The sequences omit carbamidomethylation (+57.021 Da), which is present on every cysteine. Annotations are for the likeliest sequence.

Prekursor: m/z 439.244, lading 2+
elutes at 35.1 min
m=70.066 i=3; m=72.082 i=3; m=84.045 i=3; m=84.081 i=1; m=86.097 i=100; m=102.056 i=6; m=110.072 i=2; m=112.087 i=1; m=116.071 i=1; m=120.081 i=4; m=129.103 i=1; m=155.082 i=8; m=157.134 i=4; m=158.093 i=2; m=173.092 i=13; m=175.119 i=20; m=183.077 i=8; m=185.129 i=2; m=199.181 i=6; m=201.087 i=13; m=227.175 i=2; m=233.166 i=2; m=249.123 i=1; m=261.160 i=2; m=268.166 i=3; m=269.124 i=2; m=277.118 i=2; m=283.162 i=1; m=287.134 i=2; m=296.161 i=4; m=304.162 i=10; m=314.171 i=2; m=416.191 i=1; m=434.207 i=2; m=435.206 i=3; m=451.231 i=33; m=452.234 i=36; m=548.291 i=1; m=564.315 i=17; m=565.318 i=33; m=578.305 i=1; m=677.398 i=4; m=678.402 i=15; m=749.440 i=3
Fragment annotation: {"y1 +R": 175.12, "y2 +E": 304.16, "y3 +F": 451.23, "y4 +L": 564.32, "y5 +L": 677.40, "b2 +EA": 201.09, "b3 +L": 314.17, "y1-NH3": 158.09, "y2-NH3": 287.13, "y3-NH3": 434.21, "b2-H2O": 183.08, "b3-H2O": 296.16, "a1": 102.06, "a2": 173.09, "int(AL-CO)": 157.13, "int(AL)": 185.13, "int(LL-CO)": 199.18, "int(LL)": 227.18, "int(LF-CO)": 233.17, "int(FE-CO)": 249.12, "int(LF)": 261.16, "int(FE)": 277.12, "imm(E-H2O)": 84.05, "imm(L/I)": 86.10, "imm(R-NH3)": 112.09, "imm(F)": 120.08}
Potential peptides: {"EALLFER": 0.99}
Calculated mass: 876.4705 Da
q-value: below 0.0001
Order not shown by the fragments: E1-A2

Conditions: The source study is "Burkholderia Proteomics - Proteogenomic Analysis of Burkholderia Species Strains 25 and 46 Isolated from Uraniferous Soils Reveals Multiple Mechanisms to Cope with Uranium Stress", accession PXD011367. The sample analysed here came from Burkholderia sp. H5.7(2011). Recorded for this sample: strain: SRS-46; genome: SAMN08567954; material: cells; treatment: untreated (no uranium); dose: 0 µM uranium; time: 1 day; medium: 4 M medium with 0.04% yeast extract. The proteins were cleaved with trypsin. Recorded on Q Exactive.